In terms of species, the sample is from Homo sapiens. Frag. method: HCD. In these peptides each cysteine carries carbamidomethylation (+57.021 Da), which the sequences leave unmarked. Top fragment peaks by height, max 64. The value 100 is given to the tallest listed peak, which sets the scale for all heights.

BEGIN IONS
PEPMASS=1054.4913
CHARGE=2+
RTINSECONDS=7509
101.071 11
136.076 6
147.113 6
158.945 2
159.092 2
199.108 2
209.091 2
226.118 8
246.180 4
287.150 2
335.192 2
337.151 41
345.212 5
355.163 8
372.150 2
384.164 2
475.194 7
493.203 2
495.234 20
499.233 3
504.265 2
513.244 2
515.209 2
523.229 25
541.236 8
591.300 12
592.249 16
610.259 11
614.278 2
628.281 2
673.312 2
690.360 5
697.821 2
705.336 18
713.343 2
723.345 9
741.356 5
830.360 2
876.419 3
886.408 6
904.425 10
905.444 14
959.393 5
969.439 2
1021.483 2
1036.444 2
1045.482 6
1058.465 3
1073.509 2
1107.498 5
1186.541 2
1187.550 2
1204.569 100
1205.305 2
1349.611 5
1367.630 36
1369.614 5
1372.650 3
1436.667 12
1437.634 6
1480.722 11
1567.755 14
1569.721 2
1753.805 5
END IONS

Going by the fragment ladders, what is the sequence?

Precursor record: m/z 1054.4913 | charge 2+ | neutral mass 2106.968 Da.

The y-ion series, read from the C-terminus, with a start of 19.018 (water plus a proton):
y1 147.113: +128.095 = K
y2 246.180: +99.067 = V
y4 504.265: +258.085 = tentatively E + E
y5 591.300: +87.035 = S
y6 690.360: +99.060 = V
y8 905.444: +215.084 = perhaps N + T, or Q + S (order unknown)
y10 1107.498: +202.054 = perhaps D + S (order unknown)
y11 1204.569: +97.071 = P
y12 1367.630: +163.061 = Y
y13 1480.722: +113.092 = L/I
y14 1567.755: +87.033 = S
Gap between the last y ion and the whole peptide (MH+): 540.22 = residues not identified by this step

Here is the b series, read from the N-terminus and starting from a proton (1.007):
b(n) 355.163: +354.156 = residues not identified by this step
b(n) 541.236: +186.073 = W
b(n) 628.281: +87.045 = S
b(n) 741.356: +113.075 = L/I
b(n) 904.425: +163.069 = Y

That gives {354.156}WSLYP{202.054}{215.084}VS{258.085}VK; these steps do not settle the rest. L = Leu or Ile.

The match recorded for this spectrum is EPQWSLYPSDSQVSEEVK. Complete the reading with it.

Gap 354.156 -> EPQ (354.154)
Gap 202.054 -> SD (202.059)
Gap 215.084 -> SQ (215.091)
Gap 258.085 -> EE (258.085)
Total: 2106.975 Da calculated, 2106.968 Da from the precursor.

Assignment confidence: secure
Peaks accounted for: y1+ 147.113, y2+ 246.180, y4+ 504.265, y5+ 591.300, y6+ 690.360, y8+ 905.444, y10+ 1107.498, y11+ 1204.569, y12+ 1367.630, y13+ 1480.722, y14+ 1567.755, y15+ 1753.805, b3+ 355.163, b4+ 541.236, b5+ 628.281, b6+ 741.356, b7+ 904.425, y11-H2O+ 1186.541, y11-NH3+ 1187.550, y12-H2O+ 1349.611, b2-H2O+ 209.091, b3-H2O+ 337.151, b4-H2O+ 523.229, b5-H2O+ 610.259, b6-H2O+ 723.345, b7-H2O+ 886.408, a2+ 199.108, a4+ 513.244, a7+ 876.419, parent-H2O++ 1045.482, PQ internal 226.118, PQWS internal 499.233, PSDSQ internal 515.209, PSDSQV internal 614.278, imm. Q 101.071, imm. Y 136.076, imm. W 159.092